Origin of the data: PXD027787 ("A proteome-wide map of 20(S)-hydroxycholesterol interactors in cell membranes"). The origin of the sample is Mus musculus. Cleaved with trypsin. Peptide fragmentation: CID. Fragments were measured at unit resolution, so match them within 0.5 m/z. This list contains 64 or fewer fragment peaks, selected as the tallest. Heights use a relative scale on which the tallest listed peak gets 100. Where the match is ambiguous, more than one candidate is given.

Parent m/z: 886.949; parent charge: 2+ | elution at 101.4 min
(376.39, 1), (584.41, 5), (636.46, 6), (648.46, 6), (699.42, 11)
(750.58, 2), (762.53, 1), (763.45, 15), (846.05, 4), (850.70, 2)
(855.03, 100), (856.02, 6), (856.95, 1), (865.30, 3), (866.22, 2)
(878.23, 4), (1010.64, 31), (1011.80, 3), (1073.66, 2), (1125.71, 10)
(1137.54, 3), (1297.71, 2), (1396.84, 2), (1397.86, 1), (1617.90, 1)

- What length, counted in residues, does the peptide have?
  The peptide is 11 residues long.

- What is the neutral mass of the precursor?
  Taking the proton mass 1.00728 off the m/z and then multiplying by 2 gives 1771.883 Da.

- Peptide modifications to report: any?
  Yes, it has a TMT 6/10/11-plex tag on the N-terminus, oxidation on M1 and a TMT 6/10/11-plex tag on K11.

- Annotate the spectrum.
  376.39 is y(1) | 636.46 is y(3) | 750.58 is y(4) | 1010.64 is y(6) | 1125.71 is y(7) | 1297.71 is y(9) | 1396.84 is y(10) | 648.46 is b(4) | 763.45 is b(5) | 1137.54 is b(8) | 878.23 is precursor-H2O^2 | 1011.80 is y(6) M+1

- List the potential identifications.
  [TMT6plex]-M[Oxidation]VGDDPYNPYK[TMT6plex] - 99%

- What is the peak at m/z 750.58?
  What appears at m/z 750.58 is y(4), namely the last 4 residues (NPYK), charge 1+.

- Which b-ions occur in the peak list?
  b4, b5 and b8.

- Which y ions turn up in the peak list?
  y1, y3, y4, y6, y7, y9 and y10.

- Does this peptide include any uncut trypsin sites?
  Missed sites: 0.